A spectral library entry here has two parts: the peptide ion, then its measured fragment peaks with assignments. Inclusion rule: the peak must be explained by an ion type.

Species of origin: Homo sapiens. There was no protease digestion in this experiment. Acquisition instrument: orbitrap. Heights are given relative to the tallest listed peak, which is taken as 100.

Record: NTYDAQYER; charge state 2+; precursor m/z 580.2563
BEGIN PEAKS
(84.044, 3.5) "immonium E-H2O"
(87.056, 9.4) "a1"
(88.040, 8.8) "immonium D"
(101.072, 3.4) "immonium Q"
(136.076, 26.5) "immonium Y"
(158.093, 1.6) "y1-NH3"
(175.120, 20.5) "y1"
(188.103, 38.9) "a2"
(198.088, 8.7) "b2-H2O"
(199.071, 3.1) "b2-NH3"
(216.099, 27.4) "b2"
(237.124, 10.8) "TY-CO internal"
(247.107, 4.8) "TY-H2O internal"
(265.119, 1.5) "TY internal"
(279.097, 4.2) "YD internal"
(287.134, 2.1) "y2-NH3"
(304.162, 5.5) "y2"
(361.150, 5.4) "b3-H2O"
(362.138, 2.4) "b3-NH3"
(379.162, 2.1) "b3"
(380.147, 1.6) "TYD internal"
(450.199, 4.6) "y3-NH3"
(467.226, 18.1) "y3"
(477.160, 2.2) "b4-NH3"
(578.259, 2.4) "y4-NH3"
(595.286, 15.3) "y4"
(666.320, 68.6) "y5"
(763.340, 2.1) "y6-H2O"
(764.325, 2.6) "y6-NH3"
(781.349, 91.4) "y6"
(926.394, 1.8) "y7-H2O"
(927.383, 4.1) "y7-NH3"
(944.412, 100.0) "y7"
(1045.458, 2.7) "y8"
END PEAKS
Confidence: high

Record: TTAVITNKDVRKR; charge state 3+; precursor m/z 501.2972
BEGIN PEAKS
(145.098, 1.2) "TA-CO internal"
(173.092, 1.2) "TA internal"
(175.105, 8.4) "a2"
(175.121, 3.6) "y1"
(185.092, 9.6) "b2-H2O"
(203.103, 9.0) "b2"
(256.129, 8.3) "b3-H2O"
(274.140, 3.8) "b3"
(303.216, 1.2) "y2"
(556.343, 1.0) "y9-H2O++"
(556.834, 3.3) "y9-NH3++"
(558.382, 29.1) "y4"
(606.372, 2.2) "y10-NH3++"
(944.514, 1.6) "b9"
(1016.597, 21.9) "y8"
(1129.682, 49.8) "y9"
(1228.748, 44.1) "y10"
(1282.763, 7.9) "y11-NH3"
(1299.792, 100.0) "y11"
(1400.834, 11.7) "y12"
END PEAKS
Confidence: high